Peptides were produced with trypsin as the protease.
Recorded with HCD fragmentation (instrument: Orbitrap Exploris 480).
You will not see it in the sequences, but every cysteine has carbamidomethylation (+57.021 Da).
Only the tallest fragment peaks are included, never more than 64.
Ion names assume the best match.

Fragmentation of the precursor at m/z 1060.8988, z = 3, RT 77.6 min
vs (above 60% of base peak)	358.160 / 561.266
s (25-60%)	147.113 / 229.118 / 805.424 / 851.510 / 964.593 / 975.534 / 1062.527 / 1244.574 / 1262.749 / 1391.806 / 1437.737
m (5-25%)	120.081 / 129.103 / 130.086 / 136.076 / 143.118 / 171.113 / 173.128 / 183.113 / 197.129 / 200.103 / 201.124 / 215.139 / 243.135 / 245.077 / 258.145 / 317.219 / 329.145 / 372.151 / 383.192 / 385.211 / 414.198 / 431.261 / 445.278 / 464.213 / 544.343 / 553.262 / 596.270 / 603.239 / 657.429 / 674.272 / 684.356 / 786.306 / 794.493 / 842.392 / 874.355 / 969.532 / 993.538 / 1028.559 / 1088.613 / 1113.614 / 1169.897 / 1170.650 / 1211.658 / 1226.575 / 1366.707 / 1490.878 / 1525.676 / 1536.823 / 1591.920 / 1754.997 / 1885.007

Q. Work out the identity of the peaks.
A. 147.11 -> y1 +K; 317.22 -> y3 +GI; 445.28 -> y4 +Q; 544.34 -> y5 +V; 657.43 -> y6 +I; 794.49 -> y7 +H; 851.51 -> y8 +G; 964.59 -> y9 +L; 1262.75 -> y12 +GQL; 1391.81 -> y13 +E; 1490.88 -> y14 +V; 1591.92 -> y15 +T; 1755.00 -> y16 +Y; 1028.56 -> y19++ +ATE; 1113.61 -> y21++ +GI; 229.12 -> b2 +LD; 358.16 -> b3 +E; 842.39 -> b8; 129.10 -> y1-H2O; 130.09 -> y1-NH3; 201.12 -> a2; 372.15 -> DANA internal; 414.20 -> IDAN internal; 136.08 -> Y immonium

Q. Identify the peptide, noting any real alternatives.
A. LDEIDANALGIATEYTVEGQLLGHIVQGIK, probability 0.99
Further peaks fit a co-eluting peptide: ELAQEIADYLGISMGVANVK, 2+, precursor 1061.05. Ions: 243.14 -> b2; 431.26 -> y4; 684.36 -> b6; 805.42 -> y8; 975.53 -> y10; 1088.61 -> y11; 1366.71 -> y13; 1437.74 -> y14